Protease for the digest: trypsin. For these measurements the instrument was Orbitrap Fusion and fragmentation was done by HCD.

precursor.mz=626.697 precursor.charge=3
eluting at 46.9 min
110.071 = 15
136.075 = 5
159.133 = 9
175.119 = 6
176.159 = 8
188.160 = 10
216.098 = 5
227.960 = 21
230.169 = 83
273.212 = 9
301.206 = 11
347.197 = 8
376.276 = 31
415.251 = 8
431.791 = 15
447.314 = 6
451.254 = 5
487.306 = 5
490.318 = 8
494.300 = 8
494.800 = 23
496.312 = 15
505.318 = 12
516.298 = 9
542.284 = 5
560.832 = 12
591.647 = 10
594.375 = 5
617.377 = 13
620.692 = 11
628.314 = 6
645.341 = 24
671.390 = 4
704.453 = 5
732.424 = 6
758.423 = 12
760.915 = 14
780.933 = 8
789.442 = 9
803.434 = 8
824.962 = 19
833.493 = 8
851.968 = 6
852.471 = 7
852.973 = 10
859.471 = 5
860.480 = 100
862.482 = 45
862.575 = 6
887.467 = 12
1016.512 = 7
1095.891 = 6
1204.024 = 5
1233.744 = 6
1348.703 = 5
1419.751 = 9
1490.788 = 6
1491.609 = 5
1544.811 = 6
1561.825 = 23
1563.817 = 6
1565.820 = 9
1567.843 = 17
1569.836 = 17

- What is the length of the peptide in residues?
  It contains 10 residues.

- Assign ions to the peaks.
    376.276 y1
  505.318 y2
  862.575 y3
  431.791 y3 2+
  496.312 y4 2+
  560.832 y5 2+
  1233.744 y6
  617.377 y6 2+
  732.424 y8 2+
  789.442 y9 2+
  301.206 b1
  415.251 b2
  516.298 b3
  645.341 b4
  758.423 b5
  887.467 b6
  1016.512 b7
  487.306 y2-H2O
  780.933 y9-NH3 2+
  628.314 b4-NH3
  273.212 a1
  859.471 a6
  620.692 precursor-H2O 3+
  230.169 intact tag

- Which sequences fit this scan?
  - (tmt)-ANTELEEK(tmt)EK(tmt) - 99%

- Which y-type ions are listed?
  y1, y2, y3, y4, y5, y6, y8 and y9.

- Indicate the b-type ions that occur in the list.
  b1, b2, b3, b4, b5, b6 and b7.

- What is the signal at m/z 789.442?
  At m/z 789.442: y9 2+, corresponding to the last 9 residues (NTELEEKEK), charge 2+.

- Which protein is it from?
  Tropomyosin-2 (Tm2, P09491), residues 67 to 76.